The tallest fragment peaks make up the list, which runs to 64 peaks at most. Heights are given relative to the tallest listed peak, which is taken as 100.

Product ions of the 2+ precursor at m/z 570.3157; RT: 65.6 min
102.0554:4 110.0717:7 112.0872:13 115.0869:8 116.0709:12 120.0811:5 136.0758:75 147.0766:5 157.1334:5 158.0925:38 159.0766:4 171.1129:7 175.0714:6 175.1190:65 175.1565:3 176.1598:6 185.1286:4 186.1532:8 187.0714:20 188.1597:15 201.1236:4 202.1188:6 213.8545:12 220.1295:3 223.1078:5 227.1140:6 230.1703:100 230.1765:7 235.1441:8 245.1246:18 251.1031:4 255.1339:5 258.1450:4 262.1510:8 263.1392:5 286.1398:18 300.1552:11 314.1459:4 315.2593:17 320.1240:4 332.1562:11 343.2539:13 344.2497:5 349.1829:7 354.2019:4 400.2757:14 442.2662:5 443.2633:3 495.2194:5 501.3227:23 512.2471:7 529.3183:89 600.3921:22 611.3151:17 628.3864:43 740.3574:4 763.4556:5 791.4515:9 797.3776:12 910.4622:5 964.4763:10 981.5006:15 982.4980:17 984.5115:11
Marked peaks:
m/z 102.0554: imm E
m/z 112.0872: imm R-NH3
m/z 136.0758: imm Y
m/z 147.0766: int. SS-CO
m/z 158.0925: y1-NH3
m/z 159.0766: int. GE-CO
m/z 175.0714: int. SS
m/z 175.1190: y1
m/z 187.0714: int. GE
m/z 223.1078: int. YS-CO
m/z 230.1703: cleaved tag
m/z 235.1441: int. VY-CO
m/z 245.1246: y2-NH3
m/z 251.1031: int. YS
m/z 262.1510: y2
m/z 263.1392: int. VY
m/z 286.1398: int. GEV
m/z 315.2593: a1
m/z 332.1562: y3-NH3
m/z 343.2539: b1
m/z 349.1829: y3
m/z 400.2757: b2
m/z 495.2194: y4-NH3
m/z 501.3227: a3
m/z 512.2471: y4
m/z 529.3183: b3
m/z 600.3921: a4
m/z 611.3151: y5
m/z 628.3864: b4
m/z 740.3574: y6
m/z 763.4556: a5
m/z 791.4515: b5
m/z 797.3776: y7
Possible peptides:
- [+229.1629]-LGEVYSSR - 99%
Modified residues: a TMT 6/10/11-plex tag on the N-terminus
Molecular formula: C47[13C]4H83N12[15N]O16
Protein match: Uncharacterized protein CG4951 (CG4951, A1A708)
Residues: 381-388
Taxon: Drosophila melanogaster
Observed mass: 1138.617 Da
Order not fixed by the main ion series: none

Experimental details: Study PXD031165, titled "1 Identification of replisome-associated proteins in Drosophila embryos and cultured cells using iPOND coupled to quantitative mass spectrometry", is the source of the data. The biological source of the sample is Drosophila melanogaster. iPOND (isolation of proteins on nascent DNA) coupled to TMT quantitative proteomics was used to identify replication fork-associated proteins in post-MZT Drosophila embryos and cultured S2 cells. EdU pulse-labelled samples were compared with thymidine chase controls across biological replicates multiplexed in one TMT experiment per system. Recorded for this sample: material: whole embryos; time: 3-5 h after egg laying (post-MZT); extract: iPOND streptavidin pull-down of EdU-labelled nascent chromatin; multiplexed conditions: EdU pulse and thymidine chase replicates. The protease here was trypsin. The spectra were recorded with HCD fragmentation.